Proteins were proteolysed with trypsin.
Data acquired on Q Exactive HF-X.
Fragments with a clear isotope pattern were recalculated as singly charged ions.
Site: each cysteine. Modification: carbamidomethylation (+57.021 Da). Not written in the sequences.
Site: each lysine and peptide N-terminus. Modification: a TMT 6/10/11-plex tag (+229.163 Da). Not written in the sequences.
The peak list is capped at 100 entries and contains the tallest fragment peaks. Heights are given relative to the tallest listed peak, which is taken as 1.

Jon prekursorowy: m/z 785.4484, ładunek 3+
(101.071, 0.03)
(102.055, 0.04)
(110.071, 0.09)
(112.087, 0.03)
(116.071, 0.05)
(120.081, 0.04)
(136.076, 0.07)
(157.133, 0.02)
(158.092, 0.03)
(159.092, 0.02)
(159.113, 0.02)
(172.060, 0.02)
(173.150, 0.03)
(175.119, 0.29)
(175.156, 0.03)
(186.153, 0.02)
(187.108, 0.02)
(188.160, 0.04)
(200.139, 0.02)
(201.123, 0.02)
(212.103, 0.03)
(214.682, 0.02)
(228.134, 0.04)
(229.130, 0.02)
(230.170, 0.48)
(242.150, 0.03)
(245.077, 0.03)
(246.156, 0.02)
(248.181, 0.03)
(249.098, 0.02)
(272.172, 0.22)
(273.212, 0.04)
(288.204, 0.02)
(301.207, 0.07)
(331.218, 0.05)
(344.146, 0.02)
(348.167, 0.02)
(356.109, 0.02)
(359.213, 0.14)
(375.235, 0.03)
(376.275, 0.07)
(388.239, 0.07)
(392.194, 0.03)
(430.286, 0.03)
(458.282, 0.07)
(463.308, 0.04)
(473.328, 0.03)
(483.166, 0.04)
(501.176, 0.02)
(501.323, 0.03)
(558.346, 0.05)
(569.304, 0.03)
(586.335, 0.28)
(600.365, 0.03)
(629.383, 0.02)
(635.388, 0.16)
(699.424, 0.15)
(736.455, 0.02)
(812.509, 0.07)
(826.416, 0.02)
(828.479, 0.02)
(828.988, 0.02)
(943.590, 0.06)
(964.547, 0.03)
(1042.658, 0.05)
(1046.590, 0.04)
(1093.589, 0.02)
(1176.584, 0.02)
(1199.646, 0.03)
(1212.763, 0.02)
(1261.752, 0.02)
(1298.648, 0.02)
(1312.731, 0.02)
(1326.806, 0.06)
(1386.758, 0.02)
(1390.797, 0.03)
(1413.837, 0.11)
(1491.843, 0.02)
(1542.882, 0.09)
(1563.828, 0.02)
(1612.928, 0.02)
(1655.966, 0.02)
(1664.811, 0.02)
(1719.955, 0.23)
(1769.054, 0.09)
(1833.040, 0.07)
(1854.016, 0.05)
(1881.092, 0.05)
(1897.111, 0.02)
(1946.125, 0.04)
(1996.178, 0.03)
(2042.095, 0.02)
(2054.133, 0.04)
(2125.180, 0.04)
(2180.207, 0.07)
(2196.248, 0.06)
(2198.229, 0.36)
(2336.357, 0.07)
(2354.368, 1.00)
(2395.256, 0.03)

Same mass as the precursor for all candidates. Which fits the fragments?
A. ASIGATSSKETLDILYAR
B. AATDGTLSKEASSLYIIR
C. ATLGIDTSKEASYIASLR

A - ASIGATSSKETLDILYAR. The counts of b and y ions that match are 19 for A, 5 for B and 6 for C.

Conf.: near certain
Identified fragments: whole tag 230.170 | y1 175.119 | b13 1719.955 | y5 635.388 | b2 388.239 | b17 2180.207 | b1 301.207 | immonium Y 136.076 | b14 1833.040 | y15 1854.016 | b4 558.346 | b16-NH3++ 1046.590 | a1 273.212 | y17 2054.133 | b15 1946.125 | immonium E 102.055 | y1-NH3 158.092 | y8 964.547 | b3 501.323 | y3-NH3 392.194 | b10 1390.797 | a3 473.328 | IGA internal 242.150 | immonium R-NH3 112.087 | b5 629.383 | y2-NH3 229.130 | b11 1491.843 | b9 1261.752 | y2 246.156 | y9 1093.589